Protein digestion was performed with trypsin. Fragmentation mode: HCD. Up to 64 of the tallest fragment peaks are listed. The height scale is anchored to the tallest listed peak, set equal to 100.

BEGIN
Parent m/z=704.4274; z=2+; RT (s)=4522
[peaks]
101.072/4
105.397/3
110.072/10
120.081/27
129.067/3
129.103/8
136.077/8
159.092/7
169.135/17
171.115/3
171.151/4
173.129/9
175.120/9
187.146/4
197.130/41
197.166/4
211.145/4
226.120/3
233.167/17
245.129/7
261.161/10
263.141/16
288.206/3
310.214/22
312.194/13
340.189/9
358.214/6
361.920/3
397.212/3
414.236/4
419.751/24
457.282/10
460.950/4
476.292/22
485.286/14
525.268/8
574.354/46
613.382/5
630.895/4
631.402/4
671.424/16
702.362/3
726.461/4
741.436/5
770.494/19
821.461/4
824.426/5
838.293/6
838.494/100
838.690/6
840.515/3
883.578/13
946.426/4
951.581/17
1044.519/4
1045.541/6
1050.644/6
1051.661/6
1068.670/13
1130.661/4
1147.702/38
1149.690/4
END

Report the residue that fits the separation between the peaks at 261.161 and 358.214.
The step is 97.053; proline (P) has residue mass 97.053 and matches it.

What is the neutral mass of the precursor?
(m/z − 1.00728) × 2 = 1406.840 Da.

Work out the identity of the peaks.
101.07 Q immonium, 120.08 F immonium, 169.14 PV-CO internal, 175.12 y(1), 197.13 PV internal, 211.15 LP internal, 226.12 PQ internal, 233.17 a(2), 261.16 b(2), 310.21 LPV internal, 358.21 b(3), 419.75 y(8)++, 457.28 b(4), 476.29 y(9)++, 485.29 y(5), 574.35 y(11)++, 613.38 y(6), 630.90 y(12)++, 631.40 y(12)++ isotope, 741.44 y(7), 821.46 y(8)-NH3, 838.49 y(8), 951.58 y(9), 1050.64 y(10), 1147.70 y(11)

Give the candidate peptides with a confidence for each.
FLPVLPQKPGGVR
Assignment confidence: 99%

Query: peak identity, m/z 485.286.
m/z 485.286 is labelled y(5), which refers to the last 5 residues (PGGVR), charge 1+.

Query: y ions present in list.
y1, y5, y6, y7, y8, y9, y10, y11 and y12.